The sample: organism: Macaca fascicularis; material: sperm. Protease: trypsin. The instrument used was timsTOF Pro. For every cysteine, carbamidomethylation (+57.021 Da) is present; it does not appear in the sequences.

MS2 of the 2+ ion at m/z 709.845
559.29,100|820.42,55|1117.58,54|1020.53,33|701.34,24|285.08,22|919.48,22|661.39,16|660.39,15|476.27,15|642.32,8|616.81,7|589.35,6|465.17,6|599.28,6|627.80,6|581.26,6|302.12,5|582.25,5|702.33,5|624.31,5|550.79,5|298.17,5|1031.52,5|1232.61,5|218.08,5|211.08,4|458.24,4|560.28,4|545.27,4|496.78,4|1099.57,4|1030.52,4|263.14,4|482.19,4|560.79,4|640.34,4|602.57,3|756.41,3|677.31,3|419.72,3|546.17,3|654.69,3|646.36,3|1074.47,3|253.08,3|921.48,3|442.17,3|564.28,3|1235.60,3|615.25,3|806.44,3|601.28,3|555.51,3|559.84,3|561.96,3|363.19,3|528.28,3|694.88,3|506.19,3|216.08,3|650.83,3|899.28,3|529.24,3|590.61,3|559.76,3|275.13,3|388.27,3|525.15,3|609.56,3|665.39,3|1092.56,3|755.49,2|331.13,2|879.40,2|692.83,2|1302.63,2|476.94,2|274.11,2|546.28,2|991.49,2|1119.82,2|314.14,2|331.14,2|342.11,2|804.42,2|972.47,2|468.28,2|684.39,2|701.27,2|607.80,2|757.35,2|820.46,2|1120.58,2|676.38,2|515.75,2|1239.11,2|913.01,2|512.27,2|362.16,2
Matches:
1) WDPTVCALLTDK	0.99
Bonds covered: 9 of 11 | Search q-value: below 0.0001
Interpreted peaks: 274.11: a2, 298.17: int(PTV), 302.12: b2, 331.14: int(VCA), 363.19: y3, 458.24: int(CALL), 476.27: y4, 482.19: b4-H2O, 550.79: y10-NH3++, 559.29: y10++, 581.26: b5-H2O, 589.35: y5, 599.28: b5, 607.80: y11-H2O++, 616.81: y11++, 642.32: int(PTVCAL), 660.39: y6, 701.34: precursor-NH3++, 820.42: y7, 919.48: y8, 1020.53: y9, 1099.57: y10-H2O, 1117.58: y10, 1232.61: y11